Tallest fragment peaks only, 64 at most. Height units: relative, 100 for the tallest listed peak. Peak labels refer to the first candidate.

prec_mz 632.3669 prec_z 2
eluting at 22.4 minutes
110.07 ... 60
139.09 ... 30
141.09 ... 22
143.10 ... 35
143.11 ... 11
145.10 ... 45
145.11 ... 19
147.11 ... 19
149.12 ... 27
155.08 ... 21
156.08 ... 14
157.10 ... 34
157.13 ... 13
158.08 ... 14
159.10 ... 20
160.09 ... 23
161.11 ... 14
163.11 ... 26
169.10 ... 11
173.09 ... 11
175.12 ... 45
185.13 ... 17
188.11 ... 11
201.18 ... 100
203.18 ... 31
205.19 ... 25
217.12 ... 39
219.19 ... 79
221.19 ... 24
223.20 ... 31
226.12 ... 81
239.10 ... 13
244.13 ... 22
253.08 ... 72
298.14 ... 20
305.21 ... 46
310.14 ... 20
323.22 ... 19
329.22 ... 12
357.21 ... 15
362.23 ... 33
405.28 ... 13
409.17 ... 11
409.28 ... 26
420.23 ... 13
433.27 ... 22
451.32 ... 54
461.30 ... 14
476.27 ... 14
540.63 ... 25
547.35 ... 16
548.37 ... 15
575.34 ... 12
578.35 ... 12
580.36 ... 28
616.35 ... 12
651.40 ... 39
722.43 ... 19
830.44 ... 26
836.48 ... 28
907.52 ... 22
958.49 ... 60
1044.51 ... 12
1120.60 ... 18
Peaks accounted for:
mz,ion
155.08,b2-H2O
173.09,b2
226.12,b3-H2O
244.13,b3
329.22,a4
357.21,b4
451.32,y1
580.36,y2
651.40,y3
722.43,y4
836.48,y5
907.52,y6
What it could be:
1. ATALANAAEK(+304.21) 0.99
Modified residues: an iTRAQ 8-plex tag on K10
Elemental formula: C47[13C]7H94N15[15N]O18
Monoisotopic mass: 1262.7137 Da
Intensity explained: 20%
Cleavages seen: 8 of 9
Protein match: Paramyosin (C7M84_008709, A0A3R7M4R5)
Organism: Penaeus vannamei
Residues whose order the peaks leave open: A1-T2

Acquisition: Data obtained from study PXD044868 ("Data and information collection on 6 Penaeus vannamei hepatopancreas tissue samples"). Source organism: Penaeus vannamei. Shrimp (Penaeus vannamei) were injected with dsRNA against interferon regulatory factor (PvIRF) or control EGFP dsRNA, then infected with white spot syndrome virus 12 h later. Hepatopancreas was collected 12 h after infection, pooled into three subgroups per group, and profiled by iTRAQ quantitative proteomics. Proteolysis was carried out with trypsin. The instrument used was Q Exactive HF.